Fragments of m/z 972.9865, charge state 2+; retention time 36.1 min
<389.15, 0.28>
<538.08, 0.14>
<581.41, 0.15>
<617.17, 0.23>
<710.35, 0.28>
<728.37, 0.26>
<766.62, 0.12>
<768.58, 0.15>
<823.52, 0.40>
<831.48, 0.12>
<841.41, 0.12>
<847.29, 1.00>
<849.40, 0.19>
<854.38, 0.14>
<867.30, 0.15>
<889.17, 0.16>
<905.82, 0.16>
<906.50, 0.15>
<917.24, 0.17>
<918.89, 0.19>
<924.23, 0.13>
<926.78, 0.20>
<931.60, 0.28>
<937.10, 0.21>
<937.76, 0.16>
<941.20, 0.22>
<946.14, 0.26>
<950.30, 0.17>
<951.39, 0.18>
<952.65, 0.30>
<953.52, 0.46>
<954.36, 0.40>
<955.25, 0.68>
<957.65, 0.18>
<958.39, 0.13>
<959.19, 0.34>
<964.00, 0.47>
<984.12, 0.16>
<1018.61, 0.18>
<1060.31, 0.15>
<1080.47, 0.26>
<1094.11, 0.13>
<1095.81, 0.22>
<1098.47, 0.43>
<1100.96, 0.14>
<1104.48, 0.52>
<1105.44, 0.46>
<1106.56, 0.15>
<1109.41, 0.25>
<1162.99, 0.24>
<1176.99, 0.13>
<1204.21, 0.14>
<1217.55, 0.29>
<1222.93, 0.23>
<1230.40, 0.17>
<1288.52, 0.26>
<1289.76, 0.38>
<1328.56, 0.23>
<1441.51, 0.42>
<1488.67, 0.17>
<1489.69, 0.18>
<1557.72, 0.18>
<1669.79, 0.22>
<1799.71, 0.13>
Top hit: LETIAEALEQN[Deamidated]DLDLEK (prob. 0.95)
Elemental formula: C83H137N19O34
Monoisotopic mass: 1943.9575 Da
Intensity explained: 36%
Bond coverage: 9 of 16
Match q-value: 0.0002
Source protein: Exodeoxyribonuclease 7 small subunit (xseB, A0A1H0LVB9)
Species: Eubacterium limosum
Precursor neutral mass: 1943.958 Da
Order taken from the database: L1-I4, A5-E6, E9-Q10, N11-D12, E16-K17
Peak assignments:
389.15: y3
617.17: y5
710.35: b7-H2O
728.37: b7
841.41: b8
847.29: y7
958.39: y8-NH3
964.00: parent-H2O^2+
1080.47: b10-H2O
1098.47: b10
1104.48: y9
1217.55: y10
1288.52: y11
1328.56: b12
1441.51: b13
1488.67: y13
1489.69: y13 M+1
1669.79: b15

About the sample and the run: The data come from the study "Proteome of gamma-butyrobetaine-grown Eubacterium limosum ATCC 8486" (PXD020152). Organism: Eubacterium limosum. Experimental condition: strain: ATCC 8486; genome: CP019962.1; material: cells; treatment: gamma-butyrobetaine as growth substrate; dose: 50 mM; medium: defined anaerobic low salt medium. Peptides were generated by digestion with trypsin. Source instrument: Orbitrap Fusion. Expect fragment mass errors of up to 0.5 m/z.